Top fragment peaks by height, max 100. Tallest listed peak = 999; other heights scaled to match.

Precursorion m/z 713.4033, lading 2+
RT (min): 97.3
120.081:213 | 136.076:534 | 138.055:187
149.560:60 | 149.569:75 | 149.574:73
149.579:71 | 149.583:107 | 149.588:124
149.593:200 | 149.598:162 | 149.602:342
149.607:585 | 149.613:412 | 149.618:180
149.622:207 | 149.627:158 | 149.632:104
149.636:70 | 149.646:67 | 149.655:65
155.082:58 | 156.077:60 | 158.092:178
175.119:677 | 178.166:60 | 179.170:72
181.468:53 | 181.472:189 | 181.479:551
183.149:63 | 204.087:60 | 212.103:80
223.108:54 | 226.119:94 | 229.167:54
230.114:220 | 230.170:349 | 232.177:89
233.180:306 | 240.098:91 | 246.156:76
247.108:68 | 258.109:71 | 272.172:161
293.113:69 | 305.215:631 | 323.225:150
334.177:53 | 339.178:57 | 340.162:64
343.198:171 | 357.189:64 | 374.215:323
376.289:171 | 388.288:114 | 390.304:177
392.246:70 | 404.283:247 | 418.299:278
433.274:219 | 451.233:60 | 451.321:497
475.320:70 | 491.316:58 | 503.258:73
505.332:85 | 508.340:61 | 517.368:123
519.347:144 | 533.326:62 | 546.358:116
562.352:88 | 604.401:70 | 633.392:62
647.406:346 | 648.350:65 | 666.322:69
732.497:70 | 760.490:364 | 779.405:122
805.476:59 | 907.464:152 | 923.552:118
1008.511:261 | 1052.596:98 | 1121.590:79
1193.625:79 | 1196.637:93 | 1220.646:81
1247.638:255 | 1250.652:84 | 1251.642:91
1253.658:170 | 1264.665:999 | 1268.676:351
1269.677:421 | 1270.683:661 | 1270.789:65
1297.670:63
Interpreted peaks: 175.119 (y1 +R); 246.156 (y2 +A); 374.215 (y3 +Q); 503.258 (y4 +E); 666.322 (y5 +Y); 779.405 (y6 +L); 907.464 (y7 +Q); 1008.511 (y8 +T); 418.299 (b1 +[+304.2071]-L); 519.347 (b2 +T); 647.406 (b3 +Q); 760.490 (b4 +L); 923.552 (b5 +Y); 1052.596 (b6 +E); 158.092 (y1-17); 357.189 (y3-17); 390.304 (a1); 732.497 (a4); 343.198 (internal TQL); 136.076 (imm(Y)); 305.215 (whole tag)
Potential peptides:
1) [+304.2071]-LTQLYEQAR - 0.99
Mods: a TMTpro tag on the N-terminus
Calculated monoisotopic mass: 1424.7948 Da
Explained intensity: 28%
Precursor neutral mass: 1424.792 Da

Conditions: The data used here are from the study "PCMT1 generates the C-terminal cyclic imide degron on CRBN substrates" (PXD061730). Species in the dataset: Homo sapiens and Mus musculus. Experimental condition: run type: fraction series; material: hippocampus; tmt channels: wild type and Crbn knockout mice (4 each); fraction: 14. Proteolytic enzyme: trypsin. Data were collected with HCD fragmentation on Orbitrap Eclipse.